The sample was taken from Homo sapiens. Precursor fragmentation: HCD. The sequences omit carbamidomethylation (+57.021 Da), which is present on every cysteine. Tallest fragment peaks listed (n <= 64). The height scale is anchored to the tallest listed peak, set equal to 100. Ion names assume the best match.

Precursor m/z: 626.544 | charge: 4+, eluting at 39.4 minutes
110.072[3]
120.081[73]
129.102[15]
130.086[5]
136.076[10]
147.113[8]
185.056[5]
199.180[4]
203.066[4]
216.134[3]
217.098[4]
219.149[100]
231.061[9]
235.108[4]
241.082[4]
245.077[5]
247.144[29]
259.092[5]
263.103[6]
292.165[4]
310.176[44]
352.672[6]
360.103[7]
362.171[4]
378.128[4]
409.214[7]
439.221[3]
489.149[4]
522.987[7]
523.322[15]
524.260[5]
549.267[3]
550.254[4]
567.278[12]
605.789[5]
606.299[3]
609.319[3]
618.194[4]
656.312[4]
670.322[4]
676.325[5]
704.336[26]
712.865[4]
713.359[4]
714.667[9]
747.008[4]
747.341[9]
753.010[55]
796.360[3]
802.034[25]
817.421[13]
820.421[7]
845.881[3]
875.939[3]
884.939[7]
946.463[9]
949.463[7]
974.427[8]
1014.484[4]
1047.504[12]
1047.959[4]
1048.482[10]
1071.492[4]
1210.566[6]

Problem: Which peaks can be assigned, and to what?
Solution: 147.113: y1 | 310.176: y2 | 439.221: y3 | 567.278: y4 | 704.336: y5 | 352.672: y5(2+) | 817.421: y6 | 409.214: y6(2+) | 946.463: y7 | 1047.504: y8 | 524.260: y8(2+) | 1210.566: y9 | 605.789: y9(2+) | 656.312: y10(2+) | 820.421: y13(2+) | 884.939: y14(2+) | 949.463: y15(2+) | 676.325: y16(3+) | 1071.492: y17(2+) | 714.667: y17(3+) | 753.010: y18(3+) | 802.034: y19(3+) | 247.144: b2 | 362.171: b3 | 129.102: y1-H2O | 130.086: y1-NH3 | 292.165: y2-H2O | 549.267: y4-H2O | 550.254: y4-NH3 | 875.939: y14-H2O(2+) | 219.149: a2 | 203.066: internal-DD-CO | 216.134: internal-SK | 231.061: internal-DD | 235.108: internal-FD-CO | 241.082: internal-EE-H2O | 245.077: internal-DE | 259.092: internal-EE | 263.103: internal-FD | 360.103: internal-DDE | 378.128: internal-FDD | 489.149: internal-DDEE | 110.072: Imm-H | 120.081: Imm-F | 136.076: Imm-Y

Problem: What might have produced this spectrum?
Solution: VFDDEEESKLTYTEIHQEYK, secure, 99%

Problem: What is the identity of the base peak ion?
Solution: The ion a2 accounts for m/z 219.149: the first 2 residues (VF), charge 1+, minus CO.

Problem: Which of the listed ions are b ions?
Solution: b2 and b3.